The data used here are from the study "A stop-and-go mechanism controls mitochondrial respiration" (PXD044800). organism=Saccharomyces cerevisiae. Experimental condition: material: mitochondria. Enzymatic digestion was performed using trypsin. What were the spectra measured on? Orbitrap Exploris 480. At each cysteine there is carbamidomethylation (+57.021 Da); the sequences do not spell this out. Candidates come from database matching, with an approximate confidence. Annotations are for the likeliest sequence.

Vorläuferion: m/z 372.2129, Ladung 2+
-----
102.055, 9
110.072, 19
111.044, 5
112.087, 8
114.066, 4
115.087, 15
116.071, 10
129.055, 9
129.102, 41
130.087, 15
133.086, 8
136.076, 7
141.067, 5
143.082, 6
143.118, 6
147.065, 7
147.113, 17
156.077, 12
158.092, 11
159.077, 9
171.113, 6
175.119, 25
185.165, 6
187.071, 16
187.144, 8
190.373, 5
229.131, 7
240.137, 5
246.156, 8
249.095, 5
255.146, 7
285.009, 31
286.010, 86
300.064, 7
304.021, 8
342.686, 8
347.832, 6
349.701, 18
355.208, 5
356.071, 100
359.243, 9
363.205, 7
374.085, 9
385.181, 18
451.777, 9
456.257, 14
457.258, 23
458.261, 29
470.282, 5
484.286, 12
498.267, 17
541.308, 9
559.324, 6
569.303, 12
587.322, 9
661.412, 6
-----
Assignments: 175.119 y1, 246.156 y2, 359.243 y3, 385.181 b4, 498.267 b5, 569.303 b6, 158.092 y1-NH3, 229.131 y2-NH3, 456.257 y4-NH3, 541.308 a6, 363.205 precursor-H2O 2+, 112.087 R-NH3 immonium
What it could be:
- (+27.99)-GGKNLAR (prob. 85%)
Modified residues: formylation on the N-terminus; Elemental formula: C30H54N12O10; Matched intensity: 19%; Bonds covered: 3 of 6; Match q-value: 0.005; Protein match: Dolichyl-diphosphooligosaccharide--protein glycosyltransferase subunit WBP1 (WBP1, P33767); Protein's organism: Saccharomyces cerevisiae; Measured neutral mass: 742.411 Da